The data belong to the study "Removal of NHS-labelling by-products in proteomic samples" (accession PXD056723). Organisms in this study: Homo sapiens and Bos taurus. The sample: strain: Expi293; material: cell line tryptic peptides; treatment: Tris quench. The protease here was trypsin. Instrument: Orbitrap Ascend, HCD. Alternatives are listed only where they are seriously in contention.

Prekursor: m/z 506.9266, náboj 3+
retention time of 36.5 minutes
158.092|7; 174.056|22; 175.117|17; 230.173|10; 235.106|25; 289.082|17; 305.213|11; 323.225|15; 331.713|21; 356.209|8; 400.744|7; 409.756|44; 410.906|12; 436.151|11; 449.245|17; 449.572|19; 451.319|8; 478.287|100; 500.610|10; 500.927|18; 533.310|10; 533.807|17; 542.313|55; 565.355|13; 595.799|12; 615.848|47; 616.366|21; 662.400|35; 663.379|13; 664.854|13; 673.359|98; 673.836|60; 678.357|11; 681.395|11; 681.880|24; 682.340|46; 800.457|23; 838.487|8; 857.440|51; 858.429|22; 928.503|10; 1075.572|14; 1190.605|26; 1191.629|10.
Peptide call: [+42.0106]-MDFQHRPGGK[+304.2071]
Estimated confidence: confident
PTMs: acetylation on the N-terminus and a TMTpro tag on K10; Mass error: -10.1 ppm; Backbone bonds with an ion: 8 of 9; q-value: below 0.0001; Measured neutral mass: 1517.758 Da
Interpreted peaks: 174.056 -> b1; 289.082 -> b2; 305.213 -> tag ion; 331.713 -> y4^2; 409.756 -> y5^2; 436.151 -> b3; 449.245 -> y9^3; 451.319 -> y1; 478.287 -> y6^2; 500.927 -> prec-H2O^3; 533.807 -> y7-NH3^2; 542.313 -> y7^2; 565.355 -> y3; 615.848 -> y8^2; 662.400 -> y4; 664.854 -> y9-NH3^2; 673.359 -> y9^2